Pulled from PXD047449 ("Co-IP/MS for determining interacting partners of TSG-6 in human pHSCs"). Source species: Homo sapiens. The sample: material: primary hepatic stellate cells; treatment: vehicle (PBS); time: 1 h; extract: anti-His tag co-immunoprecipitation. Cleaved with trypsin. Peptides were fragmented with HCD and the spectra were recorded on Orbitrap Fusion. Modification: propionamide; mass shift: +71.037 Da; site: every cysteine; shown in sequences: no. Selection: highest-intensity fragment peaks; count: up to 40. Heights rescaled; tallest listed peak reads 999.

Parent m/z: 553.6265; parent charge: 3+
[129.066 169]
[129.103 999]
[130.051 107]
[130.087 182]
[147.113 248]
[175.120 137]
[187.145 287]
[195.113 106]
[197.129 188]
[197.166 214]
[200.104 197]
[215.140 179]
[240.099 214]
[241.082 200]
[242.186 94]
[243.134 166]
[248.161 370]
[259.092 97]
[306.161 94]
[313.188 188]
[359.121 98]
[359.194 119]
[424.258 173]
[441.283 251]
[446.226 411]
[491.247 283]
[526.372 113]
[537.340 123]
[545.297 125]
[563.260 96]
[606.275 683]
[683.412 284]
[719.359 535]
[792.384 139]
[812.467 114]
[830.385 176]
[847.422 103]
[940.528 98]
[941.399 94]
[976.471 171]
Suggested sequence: KIAQLEEQLDNETK (almost certain)
Mods: none | Calculated monoisotopic mass: 1657.8523 Da | Mass error: +3.2 ppm | Intensity explained: 67% | Backbone bonds with an ion: 9 of 13 | Protein: Myosin-9 (MYH9, P35579) | Species: Homo sapiens | Peptide ends: one end was not made by the enzyme | Order taken from the database: K1-I2, A3-Q4, L5-E6, N11-E12
Peaks accounted for:
y1	147.113
y2	248.161
y4	491.247
y5	606.275
y6	719.359
y7	847.422
b2	242.186
b4	441.283
b6	683.412
y1-H2O	129.103
y1-NH3	130.087
y3-H2O	359.194
y7-NH3	830.385
b4-NH3	424.258
b5-NH3	537.340
int AQ	200.104
int LE-CO	215.140
int EE-H2O	241.082
int LE	243.134
int EE	259.092
int IAQ	313.188
int DNE	359.121